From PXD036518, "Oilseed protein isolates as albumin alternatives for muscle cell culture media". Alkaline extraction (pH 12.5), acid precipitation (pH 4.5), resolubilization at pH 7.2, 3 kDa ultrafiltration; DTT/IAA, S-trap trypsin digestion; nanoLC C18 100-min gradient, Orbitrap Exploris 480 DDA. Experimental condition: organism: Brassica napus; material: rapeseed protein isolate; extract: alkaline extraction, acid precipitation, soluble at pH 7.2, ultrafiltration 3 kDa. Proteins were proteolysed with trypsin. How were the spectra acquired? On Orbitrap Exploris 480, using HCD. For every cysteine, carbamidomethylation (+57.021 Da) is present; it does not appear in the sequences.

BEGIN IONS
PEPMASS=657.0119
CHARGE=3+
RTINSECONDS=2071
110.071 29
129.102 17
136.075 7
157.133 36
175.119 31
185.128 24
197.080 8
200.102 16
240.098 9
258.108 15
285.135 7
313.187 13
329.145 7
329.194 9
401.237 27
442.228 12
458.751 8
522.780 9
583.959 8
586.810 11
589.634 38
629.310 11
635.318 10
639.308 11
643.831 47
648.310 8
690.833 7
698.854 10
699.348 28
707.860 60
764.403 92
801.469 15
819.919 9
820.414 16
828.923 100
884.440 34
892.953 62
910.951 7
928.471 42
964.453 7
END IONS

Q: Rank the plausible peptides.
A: LAQELQNQQDSRGNIVR
Reliability: very high, 99%
Lower-ranked matches: nothing close

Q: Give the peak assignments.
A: 157.13 a2+ | 175.12 y1+ | 185.13 b2+ | 200.10 int AQ | 240.10 int QE-H2O | 258.11 int QE | 313.19 b3+ | 329.15 int AQE | 401.24 y7++ | 442.23 b4+ | 458.75 y8++ | 522.78 y9++ | 586.81 y10++ | 635.32 y11-NH3++ | 643.83 y11++ | 698.85 y12-H2O++ | 699.35 y12-NH3++ | 707.86 y12++ | 764.40 y13++ | 801.47 y7+ | 819.92 y14-H2O++ | 820.41 y14-NH3++ | 828.92 y14++ | 884.44 y15-NH3++ | 892.95 y15++ | 928.47 y16++

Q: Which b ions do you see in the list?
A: b2, b3 and b4.